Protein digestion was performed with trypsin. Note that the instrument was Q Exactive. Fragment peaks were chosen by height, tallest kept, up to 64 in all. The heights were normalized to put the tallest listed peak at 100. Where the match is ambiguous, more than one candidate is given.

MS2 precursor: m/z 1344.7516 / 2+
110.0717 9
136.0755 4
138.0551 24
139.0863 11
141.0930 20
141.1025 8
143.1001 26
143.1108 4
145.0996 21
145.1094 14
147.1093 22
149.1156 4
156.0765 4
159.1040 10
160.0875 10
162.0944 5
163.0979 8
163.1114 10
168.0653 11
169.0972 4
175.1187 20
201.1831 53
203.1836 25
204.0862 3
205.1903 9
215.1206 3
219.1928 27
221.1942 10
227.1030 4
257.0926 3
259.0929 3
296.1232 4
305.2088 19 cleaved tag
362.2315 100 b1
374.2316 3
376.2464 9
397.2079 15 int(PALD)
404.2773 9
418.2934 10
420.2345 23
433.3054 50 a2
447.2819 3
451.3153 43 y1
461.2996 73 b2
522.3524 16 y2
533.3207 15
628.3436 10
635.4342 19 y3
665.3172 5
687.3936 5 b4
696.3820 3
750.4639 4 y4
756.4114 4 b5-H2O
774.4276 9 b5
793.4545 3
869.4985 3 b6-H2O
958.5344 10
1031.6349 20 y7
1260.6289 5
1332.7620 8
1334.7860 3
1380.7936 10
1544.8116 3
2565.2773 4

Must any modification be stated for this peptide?
Yes. Mods: an iTRAQ 8-plex tag on the N-terminus and an iTRAQ 8-plex tag on K23.

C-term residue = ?
Lysine (K)

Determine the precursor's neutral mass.
Subtract 1.00728 from the m/z and multiply the result by 2: 2687.489 Da.

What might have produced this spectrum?
[iTRAQ8plex]-GVPESLASGEGAGAGLPALDLAK[iTRAQ8plex] - secure, 99%